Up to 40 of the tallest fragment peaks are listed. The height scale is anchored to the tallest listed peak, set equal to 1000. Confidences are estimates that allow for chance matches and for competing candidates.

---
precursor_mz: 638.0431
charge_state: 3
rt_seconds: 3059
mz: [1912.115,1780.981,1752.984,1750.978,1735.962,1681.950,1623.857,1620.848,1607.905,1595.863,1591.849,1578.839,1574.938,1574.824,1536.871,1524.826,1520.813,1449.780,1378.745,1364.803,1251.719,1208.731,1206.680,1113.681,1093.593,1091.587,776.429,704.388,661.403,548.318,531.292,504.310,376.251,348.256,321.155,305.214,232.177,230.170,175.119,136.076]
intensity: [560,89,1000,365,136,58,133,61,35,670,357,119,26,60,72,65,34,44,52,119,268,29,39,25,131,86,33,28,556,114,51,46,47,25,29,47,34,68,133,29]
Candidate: [+304.2071]-AGAAEK[+304.2071]DLPLYR
Confidence: 99%
Other contenders: none
PTMs: a TMTpro tag on the N-terminus and a TMTpro tag on K6 | Monoisotopic mass: 1911.1075 Da | Error: -0.0 ppm | Explained intensity: 38% | Protein: Gamma-enolase (Eno2, P07323) | Precursor neutral mass: 1911.107 Da
Assignments: Imm-Y (136.08), y1+ (175.12), intact tag (305.21), y2-NH3+ (321.16), a1+ (348.26), b1+ (376.25), b3+ (504.31), y4-NH3+ (531.29), y4+ (548.32), y5+ (661.40), b5+ (704.39), y6+ (776.43), y7+ (1208.73), b7+ (1251.72), b8+ (1364.80), y11+ (1536.87), b10+ (1574.94), precursor+ (1912.12)

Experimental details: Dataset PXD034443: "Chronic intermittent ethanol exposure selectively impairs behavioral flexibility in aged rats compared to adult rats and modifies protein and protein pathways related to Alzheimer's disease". Sample from Rattus norvegicus. Hippocampus homogenized in 8 M urea/HEPES by sonication, reduced with TCEP, alkylated with iodoacetamide, trypsin digested; TMTpro labelled, fractionated, phosphopeptides enriched for phospho runs; analysed on Q Exactive HF. The sample: material: hippocampus; time: aged (70 weeks old at start); tmt mix: ethanol gavage and water gavage rats; fraction: 17. Protein digestion was performed with trypsin. Run on Q Exactive HF.